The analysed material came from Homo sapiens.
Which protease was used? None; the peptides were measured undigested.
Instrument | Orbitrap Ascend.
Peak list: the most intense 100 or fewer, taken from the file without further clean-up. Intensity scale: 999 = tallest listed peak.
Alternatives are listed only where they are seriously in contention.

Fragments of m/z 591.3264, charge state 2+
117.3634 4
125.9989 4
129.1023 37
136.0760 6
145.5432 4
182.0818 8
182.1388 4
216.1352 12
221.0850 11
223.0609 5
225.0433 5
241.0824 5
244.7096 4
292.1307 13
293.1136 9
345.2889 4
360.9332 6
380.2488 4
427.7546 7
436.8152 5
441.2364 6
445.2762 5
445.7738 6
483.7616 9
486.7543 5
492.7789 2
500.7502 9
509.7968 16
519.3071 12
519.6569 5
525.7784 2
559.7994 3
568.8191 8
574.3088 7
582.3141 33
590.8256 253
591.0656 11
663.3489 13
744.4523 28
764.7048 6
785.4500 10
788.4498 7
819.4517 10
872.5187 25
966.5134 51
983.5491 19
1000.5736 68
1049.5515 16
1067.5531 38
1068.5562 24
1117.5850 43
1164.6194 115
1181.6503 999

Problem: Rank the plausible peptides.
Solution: SKFRPKQQY (0.99)

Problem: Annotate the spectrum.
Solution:
mz,ion
136.0760,Y immonium
182.0818,y1
216.1352,b2
292.1307,y2-H2O
293.1136,y2-NH3
427.7546,b7-H2O^2+
483.7616,y7^2+
519.3071,b4
663.3489,y5
744.4523,b6
819.4517,y6
872.5187,b7
966.5134,y7
983.5491,b8-NH3
1000.5736,b8
1181.6503,parent

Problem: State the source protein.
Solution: Cap-specific mRNA (nucleoside-2'-O-)-methyltransferase 2 (CMTR2, Q8IYT2), residues 535 to 543.